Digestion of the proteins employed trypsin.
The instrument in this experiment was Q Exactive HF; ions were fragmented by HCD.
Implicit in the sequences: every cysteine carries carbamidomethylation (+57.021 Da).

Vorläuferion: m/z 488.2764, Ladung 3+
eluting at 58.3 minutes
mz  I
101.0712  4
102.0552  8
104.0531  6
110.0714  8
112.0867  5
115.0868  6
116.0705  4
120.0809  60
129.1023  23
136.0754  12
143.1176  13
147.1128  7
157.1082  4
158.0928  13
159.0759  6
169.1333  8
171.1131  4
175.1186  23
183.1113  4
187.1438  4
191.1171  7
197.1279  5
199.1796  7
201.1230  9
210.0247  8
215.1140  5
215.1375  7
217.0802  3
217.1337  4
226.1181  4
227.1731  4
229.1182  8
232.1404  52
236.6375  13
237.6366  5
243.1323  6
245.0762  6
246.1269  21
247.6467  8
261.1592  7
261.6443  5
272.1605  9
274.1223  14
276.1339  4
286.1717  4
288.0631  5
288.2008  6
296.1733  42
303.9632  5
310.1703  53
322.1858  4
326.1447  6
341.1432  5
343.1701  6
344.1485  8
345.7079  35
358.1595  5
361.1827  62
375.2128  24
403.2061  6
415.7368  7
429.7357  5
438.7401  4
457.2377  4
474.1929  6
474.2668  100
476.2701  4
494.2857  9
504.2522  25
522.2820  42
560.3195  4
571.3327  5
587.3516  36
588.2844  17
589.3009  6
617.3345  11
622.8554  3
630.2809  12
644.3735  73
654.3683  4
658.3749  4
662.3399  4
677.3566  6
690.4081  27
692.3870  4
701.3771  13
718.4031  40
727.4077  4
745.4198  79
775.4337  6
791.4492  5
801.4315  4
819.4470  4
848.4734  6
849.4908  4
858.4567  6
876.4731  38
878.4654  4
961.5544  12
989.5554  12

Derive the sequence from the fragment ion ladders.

For the precursor at m/z 488.2764 in charge state 3+, the neutral mass is 1461.807 Da.

The y series is read from the C-terminus and starts from water plus a proton (19.018):
y1 175.1186: +156.1008 = R
y2 232.1404: +57.0218 = G
y3 361.1827: +129.0423 = E
y4 474.2668: +113.0841 = L/I
y5 587.3516: +113.0848 = L/I
y6 644.3735: +57.0219 = G
y7 745.4198: +101.0463 = T
Delta mass, final y ion to intact peptide (MH+): 717.39 = residues left unassigned

We read the b series from the N-terminus, starting from a proton (1.007):
b? 375.2128: +374.2055 = residues left unassigned
b? 522.2820: +147.0692 = F
b? 718.4031: +196.1211 = maybe P + V; order not shown
b? 819.4470: +101.0439 = T
b? 876.4731: +57.0261 = G
b? 989.5554: +113.0823 = L/I

Result: [gap 374.2055]F[gap 196.1211]TGLLEGR, incomplete where a mass is shown. Each L may be isoleucine.

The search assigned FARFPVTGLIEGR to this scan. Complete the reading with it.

FAR weighs 374.207, for the gap of 374.2055.
PV weighs 196.121, for the gap of 196.1211.
The whole peptide comes to 1461.809 Da, against 1461.807 measured.

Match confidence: 99%
Annotated peaks: y1 = 175.12, y2 = 232.14, y3 = 361.18, y4 = 474.27, y4^2 = 237.64, y5 = 587.35, y6 = 644.37, y7 = 745.42, y11^2 = 622.86, y12^2 = 658.37, b3 = 375.21, b4 = 522.28, b4^2 = 261.64, b5^2 = 310.17, b6 = 718.40, b7 = 819.45, b8 = 876.47, b8^2 = 438.74, b9 = 989.56, y1-H2O = 157.11, y1-NH3 = 158.09, y2-NH3 = 215.11, y3-H2O = 343.17, y4-NH3 = 457.24, y7-H2O = 727.41, b6-NH3 = 701.38, b8-H2O = 858.46, b8-H2O^2 = 429.74, a2 = 191.12, a4 = 494.29, a6 = 690.41, a8 = 848.47, a9 = 961.55, GL-CO internal = 143.12, TG internal = 159.08, PV-CO internal = 169.13, GL internal = 171.11, VT-H2O internal = 183.11, PV internal = 197.13, LI-CO internal = 199.18, VT internal = 201.12, IE-CO internal = 215.14, LI internal = 227.17, IE internal = 243.13, TGL internal = 272.16, imm E = 102.06, imm R-NH3 = 112.09, imm F = 120.08